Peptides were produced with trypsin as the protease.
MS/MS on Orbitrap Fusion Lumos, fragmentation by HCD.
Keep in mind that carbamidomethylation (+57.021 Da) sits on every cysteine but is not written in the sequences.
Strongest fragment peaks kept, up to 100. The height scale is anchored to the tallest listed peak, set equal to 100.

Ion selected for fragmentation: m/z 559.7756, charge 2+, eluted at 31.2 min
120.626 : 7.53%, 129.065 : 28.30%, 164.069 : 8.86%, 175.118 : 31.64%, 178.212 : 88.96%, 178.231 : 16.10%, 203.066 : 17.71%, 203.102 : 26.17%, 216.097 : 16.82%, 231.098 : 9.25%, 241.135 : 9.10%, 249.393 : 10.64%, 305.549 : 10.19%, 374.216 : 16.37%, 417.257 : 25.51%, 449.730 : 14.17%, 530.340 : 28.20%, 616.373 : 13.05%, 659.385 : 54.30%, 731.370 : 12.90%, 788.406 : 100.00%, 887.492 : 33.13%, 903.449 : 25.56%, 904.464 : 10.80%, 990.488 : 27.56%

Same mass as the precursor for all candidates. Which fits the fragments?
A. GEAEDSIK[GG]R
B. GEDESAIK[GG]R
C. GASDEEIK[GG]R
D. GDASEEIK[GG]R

Choice C, GASDEEIK[GG]R. Matches (b and y ions) = 3 for A, 3 for B, 8 for C and 4 for D.

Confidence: near certain, 99%
Ions assigned: {"b2": 129.065, "y1": 175.118, "b3": 216.097, "y2": 417.257, "y3": 530.340, "y4": 659.385, "y6": 903.449, "y7": 990.488}